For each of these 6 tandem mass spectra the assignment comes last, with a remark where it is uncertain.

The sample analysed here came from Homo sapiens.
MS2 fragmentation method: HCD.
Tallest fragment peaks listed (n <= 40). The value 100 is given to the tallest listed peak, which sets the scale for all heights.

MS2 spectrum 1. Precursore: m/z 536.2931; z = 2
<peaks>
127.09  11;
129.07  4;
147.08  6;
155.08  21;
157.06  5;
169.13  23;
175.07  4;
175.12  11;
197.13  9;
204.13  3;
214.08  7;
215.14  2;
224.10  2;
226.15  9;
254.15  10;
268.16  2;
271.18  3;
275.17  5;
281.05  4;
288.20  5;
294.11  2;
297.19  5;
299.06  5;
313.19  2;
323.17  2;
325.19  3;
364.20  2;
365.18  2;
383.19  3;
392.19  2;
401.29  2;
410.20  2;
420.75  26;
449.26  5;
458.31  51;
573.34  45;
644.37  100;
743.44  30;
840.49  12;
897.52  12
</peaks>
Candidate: SSGPVADGIIR
Confidence in the match: 99%
Competing matches: -
Matched peaks: 175.12 is y1 +R, 288.20 is y2 +I, 401.29 is y3 +I, 458.31 is y4 +G, 573.34 is y5 +D, 644.37 is y6 +A, 743.44 is y7 +V, 840.49 is y8 +P, 420.75 is y8++, 897.52 is y9 +G, 449.26 is y9++, 175.07 is b2 +SS, 271.18 is y2-NH3, 157.06 is b2-H2O, 214.08 is b3-H2O, 410.20 is b5-H2O, 147.08 is a2, 127.09 is internal GP-CO, 155.08 is internal GP, 169.13 is internal PV-CO, 197.13 is internal PV, 254.15 is internal GPV, 268.16 is internal PVA, 325.19 is internal GPVA, 383.19 is internal PVAD

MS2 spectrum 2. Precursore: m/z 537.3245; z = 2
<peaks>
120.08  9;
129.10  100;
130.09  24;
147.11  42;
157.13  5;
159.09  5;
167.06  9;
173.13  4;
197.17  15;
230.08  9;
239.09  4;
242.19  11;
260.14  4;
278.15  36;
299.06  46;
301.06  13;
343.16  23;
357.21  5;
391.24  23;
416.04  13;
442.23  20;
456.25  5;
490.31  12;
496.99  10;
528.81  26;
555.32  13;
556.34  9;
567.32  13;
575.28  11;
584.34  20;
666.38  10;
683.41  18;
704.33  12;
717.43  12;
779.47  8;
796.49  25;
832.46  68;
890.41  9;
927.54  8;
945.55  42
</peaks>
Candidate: KIDNIVLMK
Confidence in the match: 99%
Competing matches: -
Matched peaks: 147.11 is y1 +K, 278.15 is y2 +M, 391.24 is y3 +L, 490.31 is y4 +V, 717.43 is y6 +NI, 832.46 is y7 +D, 945.55 is y8 +I, 242.19 is b2 +KI, 357.21 is b3 +D, 584.34 is b5 +NI, 683.41 is b6 +V, 796.49 is b7 +L, 927.54 is b8 +M, 129.10 is y1-H2O, 130.09 is y1-NH3, 260.14 is y2-H2O, 567.32 is b5-NH3, 666.38 is b6-NH3, 779.47 is b7-NH3, 556.34 is a5, 528.81 is precursor-NH3++, 230.08 is internal DN, 343.16 is internal IDN, 442.23 is internal DNIV, 456.25 is internal IDNI

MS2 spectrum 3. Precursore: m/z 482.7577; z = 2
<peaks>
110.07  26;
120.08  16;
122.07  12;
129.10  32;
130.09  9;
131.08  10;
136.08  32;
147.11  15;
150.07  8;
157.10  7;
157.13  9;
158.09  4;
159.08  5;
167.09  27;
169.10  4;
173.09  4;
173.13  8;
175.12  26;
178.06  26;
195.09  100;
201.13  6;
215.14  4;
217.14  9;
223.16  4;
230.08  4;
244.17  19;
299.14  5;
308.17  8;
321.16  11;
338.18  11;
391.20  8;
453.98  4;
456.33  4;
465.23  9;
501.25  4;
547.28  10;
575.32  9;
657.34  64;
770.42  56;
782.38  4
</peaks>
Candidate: GHIGVYYR
Confidence in the match: 99%
Competing matches: -
Matched peaks: 175.12 is y1 +R, 338.18 is y2 +Y, 501.25 is y3 +Y, 657.34 is y5 +GV, 770.42 is y6 +I, 195.09 is b2 +GH, 308.17 is b3 +I, 158.09 is y1-NH3, 321.16 is y2-NH3, 167.09 is a2, 129.10 is internal GV-CO, 157.10 is internal GV, 110.07 is H immonium, 136.08 is Y immonium

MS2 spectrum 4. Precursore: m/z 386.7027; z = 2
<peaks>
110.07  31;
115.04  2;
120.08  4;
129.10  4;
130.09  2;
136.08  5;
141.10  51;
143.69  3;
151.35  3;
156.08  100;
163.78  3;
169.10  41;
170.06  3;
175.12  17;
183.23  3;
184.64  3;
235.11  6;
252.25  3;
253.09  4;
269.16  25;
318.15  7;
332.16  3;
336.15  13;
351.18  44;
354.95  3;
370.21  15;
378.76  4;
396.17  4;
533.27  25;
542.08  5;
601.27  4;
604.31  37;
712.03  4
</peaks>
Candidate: APAYTLH
Confidence in the match: 99%
Competing matches: -
Matched peaks: 156.08 is y1 +H, 269.16 is y2 +L, 370.21 is y3 +T, 533.27 is y4 +Y, 604.31 is y5 +A, 351.18 is y6++ +P, 169.10 is b2 +AP, 141.10 is a2, 318.15 is internal AYT-H2O, 332.16 is internal PAY, 336.15 is internal AYT, 110.07 is H immonium, 136.08 is Y immonium

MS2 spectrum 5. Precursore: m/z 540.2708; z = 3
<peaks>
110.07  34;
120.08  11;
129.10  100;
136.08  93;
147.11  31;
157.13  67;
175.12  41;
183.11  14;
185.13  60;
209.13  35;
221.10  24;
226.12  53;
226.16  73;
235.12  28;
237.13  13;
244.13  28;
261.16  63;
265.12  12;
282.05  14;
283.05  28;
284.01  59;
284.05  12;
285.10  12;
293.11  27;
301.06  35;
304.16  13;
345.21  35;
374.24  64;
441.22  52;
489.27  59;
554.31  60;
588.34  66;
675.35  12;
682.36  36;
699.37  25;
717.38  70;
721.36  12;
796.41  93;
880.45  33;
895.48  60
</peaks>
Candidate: KPHM[Oxidation]QTYEVDLNK
Confidence in the match: 99%
Competing matches: -
Matched peaks: 147.11 is y1 +K, 261.16 is y2 +N, 374.24 is y3 +L, 489.27 is y4 +D, 588.34 is y5 +V, 717.38 is y6 +E, 880.45 is y7 +Y, 226.16 is b2 +KP, 129.10 is y1-H2O, 244.13 is y2-NH3, 699.37 is y6-H2O, 209.13 is b2-NH3, 345.21 is b3-H2O, 235.12 is internal PH, 237.13 is internal TY-CO, 265.12 is internal TY, 285.10 is internal HM[Oxidation], 293.11 is internal YE, 110.07 is H immonium, 136.08 is Y immonium

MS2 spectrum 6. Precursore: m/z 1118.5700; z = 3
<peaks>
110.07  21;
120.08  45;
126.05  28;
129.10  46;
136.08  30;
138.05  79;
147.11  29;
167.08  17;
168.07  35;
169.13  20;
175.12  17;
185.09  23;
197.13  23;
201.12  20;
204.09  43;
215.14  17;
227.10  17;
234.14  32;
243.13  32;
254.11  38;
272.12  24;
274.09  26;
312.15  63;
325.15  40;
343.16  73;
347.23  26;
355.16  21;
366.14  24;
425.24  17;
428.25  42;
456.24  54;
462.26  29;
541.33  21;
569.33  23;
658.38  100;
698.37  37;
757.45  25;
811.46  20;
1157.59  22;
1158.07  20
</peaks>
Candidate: PSSALLELLDPEQNANFLDHYLDVPVDLSK at M+1
Confidence in the match: 25%
Competing matches: PSSALLELLDPEQN[Deamidated]ANFLDHYLDVPVDLSK 25%; PSSALLELLDPEQNAN[Deamidated]FLDHYLDVPVDLSK 25%; PSSALLELLDPEQ[Deamidated]NANFLDHYLDVPVDLSK 15%
Matched peaks for the first candidate: 147.11 is y1 +K, 234.14 is y2 +S, 347.23 is y3 +L, 462.26 is y4 +D, 658.38 is y6 +PV, 757.45 is y7 +V, 185.09 is b2 +PS, 272.12 is b3 +S, 343.16 is b4 +A, 456.24 is b5 +L, 569.33 is b6 +L, 698.37 is b7 +E, 811.46 is b8 +L, 129.10 is y1-H2O, 167.08 is b2-H2O, 254.11 is b3-H2O, 325.15 is b4-H2O, 428.25 is a5, 541.33 is a6, 169.13 is internal VP-CO, 197.13 is internal VP, 201.12 is internal LS, 215.14 is internal LE-CO, 227.10 is internal PE, 243.13 is internal LE, 312.15 is internal DVP, 355.16 is internal PEQ, 425.24 is internal LDVP, 110.07 is H immonium, 120.08 is F immonium, 136.08 is Y immonium